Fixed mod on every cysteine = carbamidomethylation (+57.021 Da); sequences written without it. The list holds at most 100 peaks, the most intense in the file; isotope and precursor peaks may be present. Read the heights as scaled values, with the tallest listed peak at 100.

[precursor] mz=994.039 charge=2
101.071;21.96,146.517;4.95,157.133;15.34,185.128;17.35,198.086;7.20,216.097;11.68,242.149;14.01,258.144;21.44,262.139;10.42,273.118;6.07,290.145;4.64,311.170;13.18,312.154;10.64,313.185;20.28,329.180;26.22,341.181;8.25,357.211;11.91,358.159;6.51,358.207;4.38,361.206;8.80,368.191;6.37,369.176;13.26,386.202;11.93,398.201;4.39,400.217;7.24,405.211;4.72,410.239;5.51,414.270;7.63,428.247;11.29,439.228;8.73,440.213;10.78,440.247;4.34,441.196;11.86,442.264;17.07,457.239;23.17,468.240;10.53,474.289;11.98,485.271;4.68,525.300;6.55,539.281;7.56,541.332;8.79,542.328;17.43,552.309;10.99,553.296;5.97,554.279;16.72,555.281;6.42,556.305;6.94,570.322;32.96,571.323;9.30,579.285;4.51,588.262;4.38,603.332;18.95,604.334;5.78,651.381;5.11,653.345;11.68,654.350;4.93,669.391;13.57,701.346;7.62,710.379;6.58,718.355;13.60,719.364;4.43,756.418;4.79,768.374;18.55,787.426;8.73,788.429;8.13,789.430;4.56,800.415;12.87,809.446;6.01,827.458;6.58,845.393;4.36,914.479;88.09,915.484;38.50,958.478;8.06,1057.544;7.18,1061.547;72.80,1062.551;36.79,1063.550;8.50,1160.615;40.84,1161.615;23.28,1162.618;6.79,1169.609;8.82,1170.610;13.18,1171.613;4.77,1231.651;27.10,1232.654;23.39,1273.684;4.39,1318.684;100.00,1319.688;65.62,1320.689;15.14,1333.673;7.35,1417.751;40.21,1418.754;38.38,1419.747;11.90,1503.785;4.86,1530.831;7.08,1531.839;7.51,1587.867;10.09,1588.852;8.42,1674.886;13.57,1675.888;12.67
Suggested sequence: ALQSGLVSAVFPVDELVN(deam)K [99%]
Modified residues: deamidation on N18 | Formula: C90H147N21O29 | Explained intensity: 81% | Cleavages seen: 15 of 18 | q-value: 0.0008 | Source protein: Enoyl-CoA hydratase, mitochondrial (LOC116298439, A0A6P8IBE5) | Location: 207-225 | Order not shown by the fragments: A1-L2, P12-V13, N18-K19
Ions assigned:
mz,ion
101.071,Q immonium
157.133,a2
185.128,b2
198.086,internal QS-H2O
216.097,internal QS
242.149,internal LQ
258.144,internal SGL
262.139,y2
273.118,internal QSG
311.170,internal LQS-H2O
312.154,internal PVD
313.185,b3
329.180,internal LQS
357.211,internal SGLV
358.159,internal DEL
361.206,y3
386.202,internal LQSG
400.217,b4
405.211,internal SAVF
439.228,b5-H2O
440.213,b5-NH3
441.196,internal PVDE
457.239,b5
474.289,y4
542.328,a6
552.309,b6-H2O
553.296,b6-NH3
554.279,internal PVDEL
555.281,internal PVDEL 13C
570.322,b6
571.323,b6 13C
603.332,y5
604.334,y5 13C
651.381,b7-H2O
653.345,internal PVDELV
654.350,internal PVDELV 13C
669.391,b7
718.355,y6
719.364,y6 13C
756.418,b8
809.446,b9-H2O
827.458,b9
914.479,y8
915.484,y8 13C
1061.547,y9
1062.551,y9 13C
1063.550,y9 13C2
1160.615,y10
1161.615,y10 13C
1162.618,y10 13C2
1231.651,y11
1232.654,y11 13C
1318.684,y12
1319.688,y12 13C
1320.689,y12 13C2
1417.751,y13
1418.754,y13 13C
1419.747,y13 13C2
1530.831,y14
1531.839,y14 13C
1587.867,y15
1674.886,y16
1675.888,y16 13C

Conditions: The sample originates from Actinia fragacea. Recorded for this sample: extract: SDT buffer protein extract, trypsin digest. Digested with trypsin. The instrument in this experiment was Q Exactive HF; ions were fragmented by HCD.